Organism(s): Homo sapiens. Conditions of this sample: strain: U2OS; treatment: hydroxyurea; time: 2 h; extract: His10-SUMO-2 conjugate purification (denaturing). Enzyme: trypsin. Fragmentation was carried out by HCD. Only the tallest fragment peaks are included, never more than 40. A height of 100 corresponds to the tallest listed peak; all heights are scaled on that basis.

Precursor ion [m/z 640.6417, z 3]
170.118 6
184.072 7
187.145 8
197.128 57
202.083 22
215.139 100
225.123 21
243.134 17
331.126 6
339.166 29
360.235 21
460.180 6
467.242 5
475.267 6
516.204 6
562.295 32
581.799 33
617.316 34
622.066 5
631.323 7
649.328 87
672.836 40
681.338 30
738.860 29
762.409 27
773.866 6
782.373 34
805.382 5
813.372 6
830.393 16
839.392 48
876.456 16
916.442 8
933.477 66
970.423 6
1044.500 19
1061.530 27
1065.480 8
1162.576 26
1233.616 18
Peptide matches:
- EINSDQATQGNISSDRGK (confidence 99%)
Mods: none
Chemical formula: C75H126N26O33
Error: +2.7 ppm
Matched intensity: 89%
Protein: Sister chromatid cohesion protein PDS5 homolog A (PDS5A, Q29RF7)
Protein positions: 1220-1237
Species: Homo sapiens
Observed mass: 1918.903 Da
Stretches of unproven order: E1-I2, R16-K18
Ion assignments: int NS-H2O 184.072, int NS 202.083, a2 215.139, b2-H2O 225.123, b2 243.134, int SDQ 331.126, b3-H2O 339.166, y3 360.235, y9 2+ 467.242, y4 475.267, y5 562.295, y11 2+ 581.799, y12 2+ 617.316, y6-H2O 631.323, y6 649.328, y13-NH3 2+ 672.836, y13 2+ 681.338, y14 2+ 738.860, y7 762.409, y15-NH3 2+ 773.866, y15 2+ 782.373, y16-H2O 2+ 830.393, y16 2+ 839.392, y8 876.456, y9-NH3 916.442, y9 933.477, b9-NH3 970.423, y10-NH3 1044.500, y10 1061.530, y11 1162.576, y12 1233.616